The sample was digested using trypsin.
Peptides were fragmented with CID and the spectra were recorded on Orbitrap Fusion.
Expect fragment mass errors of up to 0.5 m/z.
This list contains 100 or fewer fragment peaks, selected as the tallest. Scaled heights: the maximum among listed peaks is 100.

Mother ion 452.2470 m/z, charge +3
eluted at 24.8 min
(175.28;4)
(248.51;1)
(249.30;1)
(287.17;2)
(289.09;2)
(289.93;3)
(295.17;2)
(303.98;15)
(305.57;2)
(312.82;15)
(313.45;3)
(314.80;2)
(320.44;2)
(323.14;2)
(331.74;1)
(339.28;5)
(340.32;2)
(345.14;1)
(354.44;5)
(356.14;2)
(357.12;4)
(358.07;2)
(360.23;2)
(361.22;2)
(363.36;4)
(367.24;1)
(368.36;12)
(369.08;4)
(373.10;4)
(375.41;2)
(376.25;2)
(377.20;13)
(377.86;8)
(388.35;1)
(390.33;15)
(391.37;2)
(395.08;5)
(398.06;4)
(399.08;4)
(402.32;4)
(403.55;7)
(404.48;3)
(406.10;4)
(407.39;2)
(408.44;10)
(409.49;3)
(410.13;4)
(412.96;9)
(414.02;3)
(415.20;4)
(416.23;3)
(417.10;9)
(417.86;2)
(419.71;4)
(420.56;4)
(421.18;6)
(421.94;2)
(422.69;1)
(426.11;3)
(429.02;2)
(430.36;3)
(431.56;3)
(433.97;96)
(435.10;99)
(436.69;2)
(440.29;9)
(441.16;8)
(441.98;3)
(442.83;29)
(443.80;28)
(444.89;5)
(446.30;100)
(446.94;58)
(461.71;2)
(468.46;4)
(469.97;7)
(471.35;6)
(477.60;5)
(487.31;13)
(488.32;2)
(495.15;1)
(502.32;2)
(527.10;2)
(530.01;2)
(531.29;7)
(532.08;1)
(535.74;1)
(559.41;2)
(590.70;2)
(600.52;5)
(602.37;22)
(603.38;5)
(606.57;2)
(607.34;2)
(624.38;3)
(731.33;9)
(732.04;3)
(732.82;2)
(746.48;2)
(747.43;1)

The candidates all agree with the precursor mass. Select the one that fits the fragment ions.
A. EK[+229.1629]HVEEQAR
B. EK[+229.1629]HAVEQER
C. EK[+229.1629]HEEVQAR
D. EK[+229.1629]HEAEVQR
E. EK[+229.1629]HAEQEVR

The answer is EK[+229.1629]HEAEVQR, option D.

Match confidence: near certain, 98%
Ions assigned: 446.30 precursor-H2O+++; 435.10 y7++; 602.37 y5; 487.31 b2; 377.20 b4++; 368.36 b4-H2O++; 731.33 y6; 412.96 b5++; 531.29 y4; 603.38 y5 iso1; 402.32 y3; 624.38 b3; 488.32 b2 iso1